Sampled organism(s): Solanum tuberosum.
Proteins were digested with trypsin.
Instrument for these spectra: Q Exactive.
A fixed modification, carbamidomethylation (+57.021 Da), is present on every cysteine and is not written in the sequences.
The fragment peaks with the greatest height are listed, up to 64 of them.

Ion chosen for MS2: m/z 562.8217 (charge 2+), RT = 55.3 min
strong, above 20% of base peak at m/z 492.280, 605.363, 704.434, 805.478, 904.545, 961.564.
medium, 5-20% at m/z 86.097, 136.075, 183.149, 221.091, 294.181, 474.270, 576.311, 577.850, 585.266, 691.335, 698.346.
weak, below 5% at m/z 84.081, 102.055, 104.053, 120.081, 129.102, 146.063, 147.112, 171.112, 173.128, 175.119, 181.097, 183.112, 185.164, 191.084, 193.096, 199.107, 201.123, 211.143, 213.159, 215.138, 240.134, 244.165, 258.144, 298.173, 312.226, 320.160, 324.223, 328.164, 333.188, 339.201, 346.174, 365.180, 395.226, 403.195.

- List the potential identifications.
  YGVTVFPTLK
Chance of being right: 0.99

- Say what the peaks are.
  - 84.081: Imm-K-NH3
- 86.097: Imm-L/I
- 120.081: Imm-F
- 129.102: y1-H2O+
- 136.075: Imm-Y
- 147.112: y1+
- 171.112: internal PT-CO
- 173.128: internal VT-CO
- 181.097: internal PT-H2O
- 183.112: internal VT-H2O
- 193.096: a2+
- 199.107: internal PT
- 201.123: internal VT
- 215.138: internal TL
- 221.091: b2+
- 240.134: internal GVT-H2O
- 258.144: internal GVT
- 294.181: y5-H2O++
- 320.160: b3+
- 328.164: internal FPT-H2O
- 346.174: internal FPT
- 403.195: b4-H2O+
- 605.363: y5+
- 704.434: y6+
- 805.478: y7+
- 904.545: y8+
- 961.564: y9+